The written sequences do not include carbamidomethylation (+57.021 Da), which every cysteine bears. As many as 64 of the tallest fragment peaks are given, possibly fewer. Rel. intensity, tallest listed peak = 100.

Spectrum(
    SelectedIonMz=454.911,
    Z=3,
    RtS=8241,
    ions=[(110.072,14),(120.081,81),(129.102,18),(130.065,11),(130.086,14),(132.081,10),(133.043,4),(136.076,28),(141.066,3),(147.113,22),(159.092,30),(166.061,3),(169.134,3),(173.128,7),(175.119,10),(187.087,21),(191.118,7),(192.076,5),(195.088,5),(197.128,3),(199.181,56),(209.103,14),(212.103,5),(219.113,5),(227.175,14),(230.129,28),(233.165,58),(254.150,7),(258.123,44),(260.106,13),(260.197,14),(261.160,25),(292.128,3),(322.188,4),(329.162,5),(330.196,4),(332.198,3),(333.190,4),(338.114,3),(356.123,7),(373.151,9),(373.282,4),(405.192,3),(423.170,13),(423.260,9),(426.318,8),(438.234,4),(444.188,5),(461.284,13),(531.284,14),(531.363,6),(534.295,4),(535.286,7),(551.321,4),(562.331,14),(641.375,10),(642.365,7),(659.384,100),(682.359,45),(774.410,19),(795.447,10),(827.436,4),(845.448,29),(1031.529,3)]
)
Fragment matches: y1+ = 147.11, y4+ = 461.28, y5+ = 562.33, y6+ = 659.38, y6++ = 330.20, y7+ = 774.41, y8+ = 845.45, y9+ = 1031.53, b2+ = 261.16, b3+ = 332.20, y1-H2O+ = 129.10, y1-NH3+ = 130.09, y6-H2O+ = 641.38, y8-H2O+ = 827.44, a2+ = 233.17, internal FA-CO = 191.12, internal FA = 219.11, internal AW-CO = 230.13, internal AW = 258.12, internal AWA = 329.16, internal WAD = 373.15, internal FAW = 405.19, internal AWAD = 444.19, Imm-F = 120.08, Imm-W = 159.09
Sequence: LFAWADPTGTRK
Probability correct: 99%
Modifications: none
Elemental formula: C63H95N17O17
Share of listed intensity explained: 58%
Backbone bonds with an ion: 8 of 11
Measured neutral mass: 1361.711 Da

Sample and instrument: The sample was taken from Homo sapiens. Recorded for this sample: strain: HEK293T; material: cells; method: Q Exactive, data-dependent MS/MS. The digestion used trypsin. The fragmentation method was HCD.